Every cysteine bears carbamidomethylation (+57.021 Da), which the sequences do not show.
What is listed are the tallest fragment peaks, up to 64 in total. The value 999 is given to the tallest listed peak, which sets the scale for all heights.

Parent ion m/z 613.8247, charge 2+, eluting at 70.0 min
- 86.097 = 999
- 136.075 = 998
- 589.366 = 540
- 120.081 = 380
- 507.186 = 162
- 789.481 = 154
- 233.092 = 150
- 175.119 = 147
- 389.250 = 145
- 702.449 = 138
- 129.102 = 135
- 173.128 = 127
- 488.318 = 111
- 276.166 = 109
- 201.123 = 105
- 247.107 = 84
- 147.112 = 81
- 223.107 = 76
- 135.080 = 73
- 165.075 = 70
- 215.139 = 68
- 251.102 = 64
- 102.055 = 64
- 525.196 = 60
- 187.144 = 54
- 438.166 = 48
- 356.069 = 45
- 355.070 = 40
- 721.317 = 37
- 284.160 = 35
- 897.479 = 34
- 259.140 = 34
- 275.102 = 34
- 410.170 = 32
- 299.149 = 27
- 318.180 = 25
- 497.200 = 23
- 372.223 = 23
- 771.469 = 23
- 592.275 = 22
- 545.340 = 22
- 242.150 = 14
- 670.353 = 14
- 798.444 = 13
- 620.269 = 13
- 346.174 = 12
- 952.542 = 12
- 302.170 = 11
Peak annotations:
y1 +R	175.12
y2 +T	276.17
y3 +L	389.25
y4 +V	488.32
y5 +T	589.37
y6 +L	702.45
y7 +S	789.48
y8 +Y	952.54
b2 +(-17.03)-QY	275.10
b3 +Y	438.17
b4 +S	525.20
y2-NH3	259.14
y3-NH3	372.22
y7-H2O	771.47
b4-H2O	507.19
b5-H2O	620.27
b6-H2O	721.32
a2	247.11
a3	410.17
a4	497.20
SL-CO internal	173.13
LT-CO internal	187.14
SL internal	201.12
LT internal	215.14
YS-CO internal	223.11
YS-H2O internal	233.09
YS internal	251.10
SLT-H2O internal	284.16
SLT internal	302.17
imm L/I	86.10
imm Y	136.08
Possible sequences:
* (-17.03)-QYYSLTVLTR, 99%
Modified residues: cyclisation to pyroglutamate on the N-terminus | Elemental formula: C57H87N13O17 | Calculated mass: 1225.6343 Da | Mass error: +0.5 ppm | Intensity explained: 81% | Cleavages seen: 8 of 9 | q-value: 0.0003 | Precursor neutral mass: 1225.635 Da | Residues the ladder does not order: Q1-Y2

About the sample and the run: Digestion: trypsin. Source instrument: Q Exactive HF.